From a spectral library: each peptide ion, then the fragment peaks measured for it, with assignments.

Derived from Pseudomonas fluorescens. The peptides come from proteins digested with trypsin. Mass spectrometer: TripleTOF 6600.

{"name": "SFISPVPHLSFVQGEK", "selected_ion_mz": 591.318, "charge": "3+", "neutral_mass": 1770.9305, "peaks": [[86.097, 11, "imm. L/I"], [120.081, 6, "imm. F"], [169.131, 2], [175.118, 1], [197.131, 1, "PV internal"], [201.124, 1, "IS internal"], [207.114, 37, "a2"], [230.133, 2], [235.111, 39, "b2"], [248.142, 2], [272.174, 5], [276.130, 2], [333.173, 1, "y3"], [348.193, 7, "b3"], [401.212, 2], [406.181, 2], [417.212, 1, "b4-H2O"], [423.201, 1], [435.226, 4, "b4"], [491.264, 3], [514.296, 10], [519.257, 2], [562.303, 2, "y10-H2O++"], [571.307, 29, "y10++"], [572.323, 2], [580.292, 2], [585.310, 2, "parent-H2O+++"], [589.327, 8], [597.337, 11], [631.363, 1], [643.340, 35], [648.306, 2], [670.366, 2], [686.390, 1], [707.372, 2, "y6"], [724.369, 1], [736.354, 2], [753.384, 2], [756.421, 18], [760.397, 2], [773.381, 1], [781.380, 1], [794.406, 9, "y7"], [883.437, 3], [889.447, 3], [900.448, 1], [901.498, 1], [903.498, 30], [907.487, 12, "y8"], [995.486, 2], [1044.542, 3], [1044.547, 1, "y9"], [1050.565, 1], [1063.570, 3], [1141.602, 40, "y10"], [1160.610, 27], [1178.622, 100], [1182.619, 9], [1240.669, 1, "y11"], [1337.722, 19, "y12"], [1337.732, 1], [1424.755, 69, "y13"], [1537.838, 85, "y14"], [1771.938, 97, "parent"]]}
Reliability: very strong

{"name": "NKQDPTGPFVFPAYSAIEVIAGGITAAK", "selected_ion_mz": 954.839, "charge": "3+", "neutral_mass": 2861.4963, "peaks": [[86.097, 3, "imm. L/I"], [120.082, 2, "imm. F"], [136.076, 2, "imm. Y"], [169.100, 5], [218.152, 4, "y2"], [243.142, 3, "b2"], [289.188, 3, "y3"], [390.234, 7, "y4"], [401.196, 4], [486.230, 6, "b4"], [490.226, 2, "PAYSA internal"], [560.339, 17, "y6"], [599.321, 7, "PTGPFV internal"], [603.312, 3, "PAYSAI internal"], [617.362, 100, "y7"], [684.334, 3, "b6"], [688.400, 71, "y8"], [714.353, 3], [732.358, 8], [741.351, 6, "b7"], [746.386, 5], [801.483, 93, "y9"], [817.414, 2], [831.421, 5], [868.406, 3], [879.428, 3], [889.993, 2, "y18++"], [900.549, 57, "y10"], [957.488, 3], [985.472, 7, "b9"], [989.485, 3], [1011.580, 2, "y11-H2O"], [1029.594, 58, "y11"], [1046.556, 14], [1056.534, 3], [1067.529, 3], [1084.540, 35, "b10"], [1117.560, 3], [1123.576, 16, "b21++"], [1142.677, 44, "y12"], [1155.583, 2], [1193.629, 6], [1203.605, 3], [1213.719, 18, "y13"], [1231.609, 59, "b11"], [1300.742, 15, "y14"], [1303.691, 2], [1399.702, 9, "b13"], [1463.807, 8, "y15"], [1534.837, 4, "y16"], [1562.763, 5, "b14"], [1562.773, 5], [1631.889, 3, "y17"], [1649.795, 7, "b15"], [1702.824, 21, "b16-H2O"], [1720.831, 23, "b16"], [1779.965, 3], [1833.909, 22, "b17"], [1962.972, 44, "b18"], [2062.035, 39, "b19"], [2175.099, 16, "b20"], [2247.148, 9], [2378.252, 2], [2862.513, 23, "parent"]]}
Reliability: very strong